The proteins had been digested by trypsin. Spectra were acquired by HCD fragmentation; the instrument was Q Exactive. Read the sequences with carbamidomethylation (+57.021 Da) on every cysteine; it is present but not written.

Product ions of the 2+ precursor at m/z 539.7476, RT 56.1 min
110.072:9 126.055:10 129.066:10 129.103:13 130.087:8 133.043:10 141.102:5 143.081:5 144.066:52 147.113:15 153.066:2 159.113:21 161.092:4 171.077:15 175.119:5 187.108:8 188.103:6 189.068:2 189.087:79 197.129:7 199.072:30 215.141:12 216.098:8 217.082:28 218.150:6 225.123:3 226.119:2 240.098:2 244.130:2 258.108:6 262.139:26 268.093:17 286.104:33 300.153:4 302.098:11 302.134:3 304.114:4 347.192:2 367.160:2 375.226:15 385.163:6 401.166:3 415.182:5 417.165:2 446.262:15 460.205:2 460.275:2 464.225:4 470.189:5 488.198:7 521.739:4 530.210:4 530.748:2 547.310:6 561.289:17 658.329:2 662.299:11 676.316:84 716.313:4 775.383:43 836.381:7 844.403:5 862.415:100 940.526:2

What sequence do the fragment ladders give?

The 2+ precursor at m/z 539.7476 corresponds to a neutral mass of 1077.481 Da.

y series, read from the C-terminus, beginning at water plus a proton (19.018):
y1 147.113: +128.095 = K
y2 262.139: +115.026 = D
y3 375.226: +113.087 = L/I
y4 446.262: +71.036 = A
y5 561.289: +115.027 = D
y6 676.316: +115.027 = D
y7 775.383: +99.067 = V
y8 862.415: +87.032 = S
Subtracting the last y ion from MH+: 216.07 = a gap consistent with D + T, or E + S

We read the b series from the N-terminus, starting from a proton (1.007):
b2 217.082: +216.075 = a gap consistent with D + T, or E + S
b3 304.114: +87.032 = S

Sequence with mass gaps: <gap 216.075>SVDDALDK. Read L as L or I.

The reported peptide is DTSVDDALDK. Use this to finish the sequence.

216.075: DT, 216.075 by calculation
Whole peptide: calculated 1077.483 Da, measured 1077.481.

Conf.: 0.99
Marked peaks:
129.103,y1-H2O
130.087,y1-NH3
147.113,y1
159.113,internal-SV-CO
187.108,internal-SV
189.087,a2
199.072,b2-H2O
217.082,b2
244.130,y2-H2O
262.139,y2
286.104,b3-H2O
300.153,internal-DAL
302.098,internal-DDA
302.134,internal-SVD
304.114,b3
375.226,y3
401.166,internal-VDDA
415.182,internal-DDAL
417.165,internal-SVDD
446.262,y4
530.748,parent-H2O++
561.289,y5
676.316,y6
775.383,y7
844.403,y8-H2O
862.415,y8